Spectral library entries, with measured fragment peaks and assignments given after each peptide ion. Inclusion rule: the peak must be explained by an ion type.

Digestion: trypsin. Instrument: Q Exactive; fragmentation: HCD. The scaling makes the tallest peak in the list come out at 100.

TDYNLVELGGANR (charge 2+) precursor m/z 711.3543
  mz: 129.066, int: 11 (int(GA))
  mz: 136.076, int: 100 (imm. Y)
  mz: 175.119, int: 28 (y1)
  mz: 185.165, int: 16 (int(LV-28))
  mz: 189.087, int: 11 (a2)
  mz: 200.139, int: 8 (int(NL-28))
  mz: 201.124, int: 19 (int(VE-28))
  mz: 213.159, int: 11 (int(LV))
  mz: 217.082, int: 34 (b2)
  mz: 228.134, int: 10 (int(NL))
  mz: 229.118, int: 10 (int(VE))
  mz: 251.102, int: 10 (int(DY-28))
  mz: 278.113, int: 20 (int(YN))
  mz: 279.096, int: 9 (int(DY))
  mz: 300.157, int: 8 (int(ELG))
  mz: 417.219, int: 11 (y4)
  mz: 474.242, int: 52 (y5)
  mz: 477.164, int: 11 (b4-17)
  mz: 587.327, int: 55 (y6)
  mz: 607.272, int: 10 (b5)
  mz: 698.357, int: 8 (y7-18)
  mz: 716.368, int: 85 (y7)
  mz: 815.437, int: 91 (y8)
  mz: 928.520, int: 31 (y9)
  mz: 1042.559, int: 24 (y10)
  mz: 1043.553, int: 30 (y10+i)
Match confidence: very strong, 99%